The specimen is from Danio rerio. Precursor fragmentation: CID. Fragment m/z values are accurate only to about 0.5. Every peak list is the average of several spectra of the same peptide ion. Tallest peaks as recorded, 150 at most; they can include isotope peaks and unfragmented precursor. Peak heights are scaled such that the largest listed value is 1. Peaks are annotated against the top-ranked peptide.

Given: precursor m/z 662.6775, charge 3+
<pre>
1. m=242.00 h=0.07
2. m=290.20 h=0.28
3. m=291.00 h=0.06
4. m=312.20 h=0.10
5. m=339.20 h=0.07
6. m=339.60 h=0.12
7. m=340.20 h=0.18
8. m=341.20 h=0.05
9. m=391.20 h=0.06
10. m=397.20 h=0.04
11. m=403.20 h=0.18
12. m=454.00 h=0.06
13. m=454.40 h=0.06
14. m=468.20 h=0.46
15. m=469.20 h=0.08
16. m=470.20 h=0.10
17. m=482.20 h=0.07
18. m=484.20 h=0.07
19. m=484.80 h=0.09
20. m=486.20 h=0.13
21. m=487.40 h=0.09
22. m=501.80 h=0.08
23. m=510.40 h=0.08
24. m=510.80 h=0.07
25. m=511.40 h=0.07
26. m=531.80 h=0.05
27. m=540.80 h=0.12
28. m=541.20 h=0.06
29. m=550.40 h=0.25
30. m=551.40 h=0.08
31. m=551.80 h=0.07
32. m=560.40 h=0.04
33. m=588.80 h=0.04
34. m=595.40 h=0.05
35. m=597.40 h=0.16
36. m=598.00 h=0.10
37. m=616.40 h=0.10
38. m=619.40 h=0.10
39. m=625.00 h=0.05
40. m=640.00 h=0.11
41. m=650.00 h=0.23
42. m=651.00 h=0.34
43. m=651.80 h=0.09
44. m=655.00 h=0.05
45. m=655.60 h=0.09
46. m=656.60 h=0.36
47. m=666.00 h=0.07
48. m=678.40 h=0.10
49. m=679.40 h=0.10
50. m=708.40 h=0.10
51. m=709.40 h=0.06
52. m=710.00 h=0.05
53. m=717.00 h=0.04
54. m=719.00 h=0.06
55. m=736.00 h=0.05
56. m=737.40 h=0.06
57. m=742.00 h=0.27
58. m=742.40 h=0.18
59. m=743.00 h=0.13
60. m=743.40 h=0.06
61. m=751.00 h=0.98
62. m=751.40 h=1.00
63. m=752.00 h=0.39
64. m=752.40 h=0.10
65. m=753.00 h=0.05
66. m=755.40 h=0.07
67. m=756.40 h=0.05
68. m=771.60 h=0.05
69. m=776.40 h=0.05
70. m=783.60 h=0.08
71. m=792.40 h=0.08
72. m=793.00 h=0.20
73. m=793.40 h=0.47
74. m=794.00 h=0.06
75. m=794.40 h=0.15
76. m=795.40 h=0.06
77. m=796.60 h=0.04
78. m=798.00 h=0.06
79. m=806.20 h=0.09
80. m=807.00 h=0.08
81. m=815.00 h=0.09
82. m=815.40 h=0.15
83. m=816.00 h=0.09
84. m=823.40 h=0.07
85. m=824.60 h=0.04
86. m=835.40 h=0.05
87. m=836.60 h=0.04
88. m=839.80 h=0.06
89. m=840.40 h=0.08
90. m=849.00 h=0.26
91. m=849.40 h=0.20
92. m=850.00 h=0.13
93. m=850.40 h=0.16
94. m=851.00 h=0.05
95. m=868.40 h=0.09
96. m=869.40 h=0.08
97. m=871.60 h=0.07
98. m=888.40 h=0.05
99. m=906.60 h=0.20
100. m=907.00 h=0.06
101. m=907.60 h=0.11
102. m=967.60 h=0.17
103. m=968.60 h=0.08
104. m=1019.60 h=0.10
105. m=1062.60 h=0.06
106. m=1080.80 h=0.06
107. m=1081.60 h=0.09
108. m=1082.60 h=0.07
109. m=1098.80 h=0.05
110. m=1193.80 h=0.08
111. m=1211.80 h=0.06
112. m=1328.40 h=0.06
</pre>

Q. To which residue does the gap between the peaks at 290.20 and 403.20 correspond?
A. The gap equals 113.00 and corresponds to leucine or isoleucine (L/I), which has a residue mass of 113.08.

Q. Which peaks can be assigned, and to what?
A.
290.20  y2
403.20  y3
468.20  b4-H2O
469.20  b4-H2O isotope
486.20  b4
510.40  y8++
540.80  b10++
550.40  y4
551.40  y4 isotope
597.40  b11++
616.40  y10++
655.00  b12++
656.60  precursor-H2O+++
678.40  y5
719.00  b13++
737.40  b7-H2O
751.40  y13++
755.40  b7
776.40  y6-NH3
783.60  b14-H2O++
792.40  b14++
793.40  y6
815.40  y14++
849.00  b15++
868.40  b8
871.60  y15++
906.60  y7 or b16++
967.60  b9
968.60  b9 isotope
1019.60  y8
1062.60  b10-H2O
1193.80  b11

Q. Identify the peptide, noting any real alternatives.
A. EDIQPGDIVLIDQFIDR
Posterior probability: 99%